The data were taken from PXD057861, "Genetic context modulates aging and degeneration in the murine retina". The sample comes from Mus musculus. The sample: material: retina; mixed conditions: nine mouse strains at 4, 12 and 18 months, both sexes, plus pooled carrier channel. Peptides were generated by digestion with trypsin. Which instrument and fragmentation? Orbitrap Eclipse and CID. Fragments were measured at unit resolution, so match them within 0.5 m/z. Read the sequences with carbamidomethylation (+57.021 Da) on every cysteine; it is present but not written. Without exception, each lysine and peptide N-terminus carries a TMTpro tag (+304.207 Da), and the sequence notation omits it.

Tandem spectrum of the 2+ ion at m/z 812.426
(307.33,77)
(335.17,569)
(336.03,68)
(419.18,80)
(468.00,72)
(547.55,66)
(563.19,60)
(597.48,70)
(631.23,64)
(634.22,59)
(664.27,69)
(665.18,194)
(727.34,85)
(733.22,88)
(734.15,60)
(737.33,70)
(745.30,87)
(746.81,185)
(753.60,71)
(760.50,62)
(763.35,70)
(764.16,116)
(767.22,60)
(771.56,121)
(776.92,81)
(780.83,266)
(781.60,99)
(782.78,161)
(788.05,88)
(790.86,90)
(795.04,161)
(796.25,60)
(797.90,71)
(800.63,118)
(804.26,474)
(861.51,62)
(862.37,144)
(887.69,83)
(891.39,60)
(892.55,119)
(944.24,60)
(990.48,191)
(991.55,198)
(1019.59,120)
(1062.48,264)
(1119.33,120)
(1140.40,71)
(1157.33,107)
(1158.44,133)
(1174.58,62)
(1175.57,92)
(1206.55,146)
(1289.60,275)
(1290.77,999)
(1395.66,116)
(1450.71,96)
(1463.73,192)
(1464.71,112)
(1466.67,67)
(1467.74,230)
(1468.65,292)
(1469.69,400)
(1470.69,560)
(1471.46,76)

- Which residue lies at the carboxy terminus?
  Arginine, i.e. R.

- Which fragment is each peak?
  y2	335.17
y5	634.22
y6	733.22
y7	804.26
y8	861.51
b1	419.18
b4	664.27
b5	763.35
b7	891.39
b8	990.48
b10	1174.58
b11	1289.60
b5-H2O	745.30

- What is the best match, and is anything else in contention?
  NSGTVGAVALDCR (very high, 99%)

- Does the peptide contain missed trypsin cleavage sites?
  There are none.

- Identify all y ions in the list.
  y2, y5, y6, y7 and y8.

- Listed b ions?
  b1, b4, b5, b7, b8, b10 and b11.

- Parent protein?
  Isoaspartyl peptidase/L-asparaginase (Asrgl1, Q8C0M9), residues 182 to 194.